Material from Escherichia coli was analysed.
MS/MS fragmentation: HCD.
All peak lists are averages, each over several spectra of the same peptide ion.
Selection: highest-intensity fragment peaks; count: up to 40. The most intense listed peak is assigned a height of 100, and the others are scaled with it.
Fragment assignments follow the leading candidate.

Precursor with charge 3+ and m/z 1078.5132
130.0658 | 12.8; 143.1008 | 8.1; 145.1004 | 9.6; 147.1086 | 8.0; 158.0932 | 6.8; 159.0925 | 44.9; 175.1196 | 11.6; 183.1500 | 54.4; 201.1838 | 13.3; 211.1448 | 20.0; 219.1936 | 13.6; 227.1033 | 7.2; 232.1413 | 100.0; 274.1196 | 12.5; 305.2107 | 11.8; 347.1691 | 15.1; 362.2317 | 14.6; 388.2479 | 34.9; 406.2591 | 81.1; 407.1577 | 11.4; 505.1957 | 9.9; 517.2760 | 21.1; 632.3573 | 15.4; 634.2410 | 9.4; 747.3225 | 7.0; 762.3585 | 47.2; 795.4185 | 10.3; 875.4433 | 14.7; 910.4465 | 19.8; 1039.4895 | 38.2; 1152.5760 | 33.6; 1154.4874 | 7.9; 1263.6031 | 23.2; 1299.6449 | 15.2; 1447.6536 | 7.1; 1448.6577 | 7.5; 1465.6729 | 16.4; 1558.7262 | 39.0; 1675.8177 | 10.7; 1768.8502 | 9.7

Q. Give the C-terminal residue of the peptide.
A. Arginine, i.e. R.

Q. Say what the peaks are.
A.
158.09,y1-NH3+
159.09,immonium W
175.12,y1+
183.15,int. PI-CO
211.14,int. PI
227.10,int. PE
232.14,y2+
274.12,int. W[+15.9949]A
305.21,tag ion
347.17,y3+
406.26,b1+
407.16,int. FSGD
505.20,int. PEYD
517.28,y5+
632.36,b3+
634.24,int. PEYDE
747.32,int. PEYDEL
762.36,y8+
795.42,b4+
875.44,y9+
910.45,b5+
1039.49,b6+
1152.58,b7+
1263.60,y13+
1299.64,b8+
1448.66,y14-NH3+
1465.67,y14+
1558.73,b11+
1675.82,y16+
1768.85,b13+

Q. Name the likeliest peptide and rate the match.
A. [+304.2054]-TPEYDELFSGDPIW[+15.9949]ATESIGGMGLDGR (very strong, 99%)

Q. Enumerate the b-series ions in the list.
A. b1, b3, b4, b5, b6, b7, b8, b11 and b13.

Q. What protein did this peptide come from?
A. Formate acetyltransferase 1 (pflB, P09373), residues 321 to 347.